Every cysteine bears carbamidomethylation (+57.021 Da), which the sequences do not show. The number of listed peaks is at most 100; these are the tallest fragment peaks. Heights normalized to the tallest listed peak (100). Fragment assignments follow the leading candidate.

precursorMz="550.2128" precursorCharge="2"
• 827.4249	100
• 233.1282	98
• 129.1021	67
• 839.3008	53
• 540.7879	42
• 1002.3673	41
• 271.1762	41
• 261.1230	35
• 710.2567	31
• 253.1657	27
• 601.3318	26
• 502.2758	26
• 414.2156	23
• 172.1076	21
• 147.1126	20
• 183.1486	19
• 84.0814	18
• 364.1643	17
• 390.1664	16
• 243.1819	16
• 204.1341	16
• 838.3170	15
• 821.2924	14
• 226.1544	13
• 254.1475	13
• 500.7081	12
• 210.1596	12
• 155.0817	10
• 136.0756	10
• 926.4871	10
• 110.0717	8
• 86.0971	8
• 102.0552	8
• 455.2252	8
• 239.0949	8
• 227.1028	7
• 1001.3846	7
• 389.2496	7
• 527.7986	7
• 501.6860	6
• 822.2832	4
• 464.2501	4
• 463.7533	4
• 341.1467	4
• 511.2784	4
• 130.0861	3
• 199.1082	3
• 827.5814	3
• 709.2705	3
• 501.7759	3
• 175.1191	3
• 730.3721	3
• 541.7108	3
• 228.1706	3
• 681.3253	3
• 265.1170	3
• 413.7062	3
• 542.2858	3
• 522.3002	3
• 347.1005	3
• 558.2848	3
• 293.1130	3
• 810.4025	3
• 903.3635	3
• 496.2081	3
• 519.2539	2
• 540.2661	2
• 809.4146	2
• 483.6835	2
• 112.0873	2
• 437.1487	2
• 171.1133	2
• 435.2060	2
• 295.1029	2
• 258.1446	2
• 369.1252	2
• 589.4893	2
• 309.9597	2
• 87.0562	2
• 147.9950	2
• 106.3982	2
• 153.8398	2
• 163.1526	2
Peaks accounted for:
immonium K-NH3: 84.0814
immonium E: 102.0552
y1-H2O: 129.1021
y1-NH3: 130.0861
immonium Y: 136.0756
y1: 147.1126
y2: 204.1341
a2: 233.1282
b2: 261.1230
int. ECG: 347.1005
y3: 364.1643
b3: 390.1664
y8++: 501.6860
y6: 710.2567
y7-H2O: 821.2924
y7: 839.3008
y8: 1002.3673
Peptide call: PYECGECGK
Chance of being right: 0.50
Next best: PYECN[Deamidated]ACGK (confidence 0.25); PYECDACGK (confidence 0.05)
Measured neutral mass: 1098.411 Da

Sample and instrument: Organism(s): Homo sapiens. Sample conditions: strain: U2OS; treatment: hydroxyurea; time: 24 h; extract: His10-SUMO-2 conjugate purification (denaturing). Digestion was done with trypsin. Fragmentation = HCD.